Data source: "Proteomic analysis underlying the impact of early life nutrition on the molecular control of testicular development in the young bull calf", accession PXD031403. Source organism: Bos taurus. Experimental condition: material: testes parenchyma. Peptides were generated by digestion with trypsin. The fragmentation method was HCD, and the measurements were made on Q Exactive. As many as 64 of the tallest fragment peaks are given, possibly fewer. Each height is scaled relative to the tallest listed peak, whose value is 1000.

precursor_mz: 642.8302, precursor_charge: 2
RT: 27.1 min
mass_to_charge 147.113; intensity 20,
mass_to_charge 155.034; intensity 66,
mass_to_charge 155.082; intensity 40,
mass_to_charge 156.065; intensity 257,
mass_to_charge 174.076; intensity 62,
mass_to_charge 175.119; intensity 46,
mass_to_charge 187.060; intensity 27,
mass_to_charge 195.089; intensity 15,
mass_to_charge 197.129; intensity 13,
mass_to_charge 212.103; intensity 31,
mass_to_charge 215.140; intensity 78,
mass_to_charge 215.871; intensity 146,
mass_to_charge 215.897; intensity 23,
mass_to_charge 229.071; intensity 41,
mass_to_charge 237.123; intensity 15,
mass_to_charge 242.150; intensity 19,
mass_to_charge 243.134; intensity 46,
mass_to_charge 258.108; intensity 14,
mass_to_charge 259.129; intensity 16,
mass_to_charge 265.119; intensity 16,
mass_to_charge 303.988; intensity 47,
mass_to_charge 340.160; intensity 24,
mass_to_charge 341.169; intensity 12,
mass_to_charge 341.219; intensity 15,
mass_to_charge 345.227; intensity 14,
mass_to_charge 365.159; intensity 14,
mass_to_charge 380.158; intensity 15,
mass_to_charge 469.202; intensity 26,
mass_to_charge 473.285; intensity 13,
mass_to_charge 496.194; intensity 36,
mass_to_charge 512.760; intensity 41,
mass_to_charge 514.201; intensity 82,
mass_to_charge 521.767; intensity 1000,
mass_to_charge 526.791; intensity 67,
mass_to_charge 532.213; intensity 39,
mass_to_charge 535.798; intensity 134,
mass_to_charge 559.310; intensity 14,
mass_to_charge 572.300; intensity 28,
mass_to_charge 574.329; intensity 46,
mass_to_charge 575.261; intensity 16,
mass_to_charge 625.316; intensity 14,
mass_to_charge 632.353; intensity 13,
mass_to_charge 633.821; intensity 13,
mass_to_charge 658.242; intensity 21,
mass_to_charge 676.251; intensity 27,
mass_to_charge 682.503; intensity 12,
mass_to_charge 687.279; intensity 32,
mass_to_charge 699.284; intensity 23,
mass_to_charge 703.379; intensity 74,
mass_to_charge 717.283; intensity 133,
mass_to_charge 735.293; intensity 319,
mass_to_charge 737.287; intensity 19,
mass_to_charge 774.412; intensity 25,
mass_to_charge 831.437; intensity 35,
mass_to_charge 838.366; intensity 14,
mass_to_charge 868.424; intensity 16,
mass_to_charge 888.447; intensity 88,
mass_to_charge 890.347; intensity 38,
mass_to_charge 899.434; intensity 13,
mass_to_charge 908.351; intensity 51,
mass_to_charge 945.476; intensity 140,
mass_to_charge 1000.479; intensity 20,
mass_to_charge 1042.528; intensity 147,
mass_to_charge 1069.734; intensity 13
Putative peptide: LEPGGGAETQAVR
Reliability: confident, 99%
Modifications: none | Molecular formula: C53H89N17O20 | Precursor mass error: -0.9 ppm | From protein: Filamin C (FLNC, A0A3Q1M304) | Residues: 1038-1050 | Species: Bos taurus | Observed mass: 1283.646 Da
Peak labels: 175.119 (y1) | 345.227 (y3) | 473.285 (y4) | 574.329 (y5) | 703.379 (y6) | 774.412 (y7) | 831.437 (y8) | 888.447 (y9) | 945.476 (y10) | 1042.528 (y11) | 521.767 (y11^2+) | 243.134 (b2) | 512.760 (y11-18^2+) | 215.140 (a2) | 633.821 (parent-18^2+) | 155.082 (internal PG) | 212.103 (internal PGG) | 258.108 (internal GAE) | 340.160 (internal PGGGA) | 469.202 (internal PGGGAE)